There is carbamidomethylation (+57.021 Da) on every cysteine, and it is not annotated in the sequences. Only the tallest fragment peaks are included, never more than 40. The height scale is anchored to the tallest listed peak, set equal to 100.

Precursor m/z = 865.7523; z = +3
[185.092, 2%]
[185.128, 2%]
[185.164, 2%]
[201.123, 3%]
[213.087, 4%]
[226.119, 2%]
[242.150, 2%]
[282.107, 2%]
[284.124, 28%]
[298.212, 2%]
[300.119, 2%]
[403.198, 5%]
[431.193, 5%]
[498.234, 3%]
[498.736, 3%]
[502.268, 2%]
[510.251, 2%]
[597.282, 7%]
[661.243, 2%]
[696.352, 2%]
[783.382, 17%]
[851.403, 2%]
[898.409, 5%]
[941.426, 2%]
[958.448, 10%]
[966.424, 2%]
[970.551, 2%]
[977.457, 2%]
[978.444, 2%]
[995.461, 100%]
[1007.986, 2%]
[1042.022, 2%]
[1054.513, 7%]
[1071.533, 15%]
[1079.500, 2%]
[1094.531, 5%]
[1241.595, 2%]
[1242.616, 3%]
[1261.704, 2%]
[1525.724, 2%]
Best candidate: ALLQDTNSDIPADFVPDSVSGMFR, probability 0.99
Modifications: none
Elemental formula: C113H175N29O39S
Precursor error: +1.1 ppm
Explained intensity: 88%
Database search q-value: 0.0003
Protein match: General transcription and DNA repair factor IIH helicase/translocase subunit XPB/SSL2 (SSL2, Q00578)
Precursor neutral mass: 2594.235 Da
Order taken from the database: A1-L2, Q4-T6, N7-D9, P11-D13, G21-R24
Labelled peaks: [(510.251, "y4"), (597.282, "y5"), (696.352, "y6"), (783.382, "y7"), (898.409, "y8"), (995.461, "y9"), (498.234, "y9^2"), (1094.531, "y10"), (1241.595, "y11"), (977.457, "y18^2"), (185.128, "b2"), (298.212, "b3"), (958.448, "b9"), (1071.533, "b10"), (978.444, "y9-NH3"), (941.426, "b9-NH3"), (1054.513, "b10-NH3"), (185.092, "internal PD-CO"), (213.087, "internal PD"), (242.150, "internal LQ"), (282.107, "internal PDS-H2O"), (284.124, "internal PAD"), (300.119, "internal PDS"), (431.193, "internal PADF"), (498.736, "y9^2 13C")]

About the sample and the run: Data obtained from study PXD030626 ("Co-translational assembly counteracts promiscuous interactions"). Source species: Saccharomyces cerevisiae. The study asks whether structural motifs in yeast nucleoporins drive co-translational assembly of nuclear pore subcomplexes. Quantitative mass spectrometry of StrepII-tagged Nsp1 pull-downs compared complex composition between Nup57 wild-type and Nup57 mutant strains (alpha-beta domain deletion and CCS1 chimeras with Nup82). Experimental condition: material: affinity pull-down eluate. Digestion was done with trypsin. Mass spectrometer: Orbitrap Fusion Lumos. Processing: isotope clusters collapsed and converted to charge 1; other peaks left as measured.